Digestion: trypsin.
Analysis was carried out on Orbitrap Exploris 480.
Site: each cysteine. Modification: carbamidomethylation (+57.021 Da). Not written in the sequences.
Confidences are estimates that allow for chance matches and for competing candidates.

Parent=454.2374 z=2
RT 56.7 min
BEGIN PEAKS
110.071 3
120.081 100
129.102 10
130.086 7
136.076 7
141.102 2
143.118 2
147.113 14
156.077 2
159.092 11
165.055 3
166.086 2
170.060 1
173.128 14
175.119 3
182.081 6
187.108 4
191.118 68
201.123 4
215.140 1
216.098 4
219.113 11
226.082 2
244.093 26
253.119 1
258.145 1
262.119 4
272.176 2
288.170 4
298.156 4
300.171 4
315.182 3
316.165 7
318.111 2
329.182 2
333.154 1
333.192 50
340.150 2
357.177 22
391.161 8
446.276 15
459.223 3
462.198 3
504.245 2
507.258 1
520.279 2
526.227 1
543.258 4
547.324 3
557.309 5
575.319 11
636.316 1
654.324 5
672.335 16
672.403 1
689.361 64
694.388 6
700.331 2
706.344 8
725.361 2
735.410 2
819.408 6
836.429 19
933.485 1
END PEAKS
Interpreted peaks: 147.113 -> y1 +K | 333.192 -> y2 +W | 446.276 -> y3 +I | 575.319 -> y4 +E | 689.361 -> y5 +N | 836.429 -> y6 +F | 219.113 -> b2 +AF | 333.154 -> b3 +N | 462.198 -> b4 +E | 129.102 -> y1-H2O | 130.086 -> y1-NH3 | 315.182 -> y2-H2O | 316.165 -> y2-NH3 | 557.309 -> y4-H2O | 672.335 -> y5-NH3 | 819.408 -> y6-NH3 | 191.118 -> a2 | 216.098 -> int NE-CO | 226.082 -> int NE-H2O | 244.093 -> int NE | 262.119 -> int FN | 272.176 -> int IW-CO | 300.171 -> int IW | 357.177 -> int NEI | 391.161 -> int FNE | 504.245 -> int FNEI | 543.258 -> int NEIW | 120.081 -> imm. F | 159.092 -> imm. W
Best hit: AFNEIWK (confident)
Modifications: none; Monoisotopic mass: 906.4600 Da; Intensity explained: 82%; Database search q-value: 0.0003; Precursor neutral mass: 906.460 Da; Residues whose order the peaks leave open: none